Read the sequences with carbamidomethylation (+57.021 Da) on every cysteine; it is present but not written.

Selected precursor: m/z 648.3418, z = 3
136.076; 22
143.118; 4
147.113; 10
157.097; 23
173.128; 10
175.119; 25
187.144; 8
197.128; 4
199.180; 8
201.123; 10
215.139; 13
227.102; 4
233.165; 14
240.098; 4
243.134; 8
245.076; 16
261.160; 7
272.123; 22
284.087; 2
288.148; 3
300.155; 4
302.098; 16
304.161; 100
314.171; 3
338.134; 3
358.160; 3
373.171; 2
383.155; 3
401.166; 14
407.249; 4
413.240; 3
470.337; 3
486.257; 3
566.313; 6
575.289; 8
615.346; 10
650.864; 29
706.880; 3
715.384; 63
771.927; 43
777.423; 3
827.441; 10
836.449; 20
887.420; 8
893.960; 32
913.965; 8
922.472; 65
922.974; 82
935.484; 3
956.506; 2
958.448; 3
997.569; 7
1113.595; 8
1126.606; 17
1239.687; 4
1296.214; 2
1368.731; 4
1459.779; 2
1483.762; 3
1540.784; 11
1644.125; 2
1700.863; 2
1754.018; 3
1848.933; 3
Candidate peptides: {"VGEEVEAVILTLDRDER": 0.99}
Modified residues: none
Elemental formula: C82H139N23O31
Error: +1.5 ppm
Intensity explained: 61%
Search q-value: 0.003
Precursor neutral mass: 1942.004 Da
Assignments: 157.097 b2, 175.119 y1, 187.144 internal LT-CO, 197.128 internal LT-H2O, 215.139 internal LT, 245.076 internal DE, 288.148 y4++, 300.155 internal VEA, 304.161 y2, 358.160 internal EEV, 413.240 internal EAVI, 575.289 y4, 615.346 y10++, 650.864 y11++, 715.384 y12++, 887.420 y7-NH3, 893.960 y15++, 913.965 y16-NH3++, 922.472 y16++, 922.974 y16++ 13C, 1113.595 y9-NH3, 1368.731 b13

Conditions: Digestion: trypsin. Source instrument: Q Exactive HF.